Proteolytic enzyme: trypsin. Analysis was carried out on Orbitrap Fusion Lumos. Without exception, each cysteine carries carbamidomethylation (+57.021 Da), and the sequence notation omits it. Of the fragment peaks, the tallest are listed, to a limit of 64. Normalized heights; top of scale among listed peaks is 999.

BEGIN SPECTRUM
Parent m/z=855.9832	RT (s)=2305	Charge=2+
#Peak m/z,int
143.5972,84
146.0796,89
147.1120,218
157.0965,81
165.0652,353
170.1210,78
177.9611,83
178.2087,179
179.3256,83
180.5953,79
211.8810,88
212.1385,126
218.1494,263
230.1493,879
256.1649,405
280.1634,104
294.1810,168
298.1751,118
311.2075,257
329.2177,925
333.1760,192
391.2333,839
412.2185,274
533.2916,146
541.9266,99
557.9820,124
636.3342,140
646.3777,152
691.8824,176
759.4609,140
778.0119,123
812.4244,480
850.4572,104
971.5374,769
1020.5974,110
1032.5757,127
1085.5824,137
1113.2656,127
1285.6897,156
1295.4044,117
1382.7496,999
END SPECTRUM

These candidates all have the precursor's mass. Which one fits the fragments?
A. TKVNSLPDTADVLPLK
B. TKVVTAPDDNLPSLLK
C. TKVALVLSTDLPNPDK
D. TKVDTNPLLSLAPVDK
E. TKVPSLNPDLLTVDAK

Which one? E, TKVPSLNPDLLTVDAK.

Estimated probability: 99%
Peak identities: y1 = 147.11; y2 = 218.15; y3 = 333.18; y5 = 533.29; y6 = 646.38; y7 = 759.46; y9 = 971.54; y10 = 1085.58; y12 = 1285.69; y13 = 1382.75; y13++ = 691.88; b2 = 230.15; b3 = 329.22; b2-H2O = 212.14; b3-H2O = 311.21; int(PSL-H2O) = 280.16; int(PSL) = 298.18; int(PSLN) = 412.22